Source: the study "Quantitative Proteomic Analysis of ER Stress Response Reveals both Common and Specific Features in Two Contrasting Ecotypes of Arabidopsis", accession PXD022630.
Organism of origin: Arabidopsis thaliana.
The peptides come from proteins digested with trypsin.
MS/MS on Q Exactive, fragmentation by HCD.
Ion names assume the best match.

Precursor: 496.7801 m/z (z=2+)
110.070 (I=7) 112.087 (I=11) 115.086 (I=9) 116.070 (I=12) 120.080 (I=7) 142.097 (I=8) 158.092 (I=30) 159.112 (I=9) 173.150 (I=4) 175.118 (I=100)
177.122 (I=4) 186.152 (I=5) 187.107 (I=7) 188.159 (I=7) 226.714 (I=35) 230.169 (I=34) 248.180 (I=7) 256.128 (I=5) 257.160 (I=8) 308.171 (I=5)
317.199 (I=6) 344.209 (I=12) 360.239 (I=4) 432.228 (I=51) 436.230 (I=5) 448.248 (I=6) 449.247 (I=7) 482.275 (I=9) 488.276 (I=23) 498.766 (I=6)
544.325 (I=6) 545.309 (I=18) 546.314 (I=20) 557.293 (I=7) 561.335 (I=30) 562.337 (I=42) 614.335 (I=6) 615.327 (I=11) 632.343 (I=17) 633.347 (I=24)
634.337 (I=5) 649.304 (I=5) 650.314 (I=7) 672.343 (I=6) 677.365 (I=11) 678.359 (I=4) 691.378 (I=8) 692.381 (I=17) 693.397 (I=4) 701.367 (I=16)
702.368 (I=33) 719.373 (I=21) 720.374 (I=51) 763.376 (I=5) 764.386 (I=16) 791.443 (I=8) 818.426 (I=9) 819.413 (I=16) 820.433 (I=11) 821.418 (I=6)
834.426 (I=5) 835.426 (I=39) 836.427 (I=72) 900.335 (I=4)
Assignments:
112.087 → imm. R-NH3
158.092 → y1-NH3
175.118 → y1
230.169 → tag ion
257.160 → y2-NH3
317.199 → b1
432.228 → b2
448.248 → y4
545.309 → b3
561.335 → y5
614.335 → b4-H2O
632.343 → b4
691.378 → a5
701.367 → b5-H2O
719.373 → b5
Best match: (tmt)-SDISSVR 0.99
Formula: C38[13C]4H74N11[15N]O15
Calculated monoisotopic mass: 991.5501 Da
Precursor error: -4.5 ppm
Share of listed intensity explained: 36%
Backbone bonds with an ion: 6 of 6
Measured neutral mass: 991.546 Da
Order not shown by the fragments: none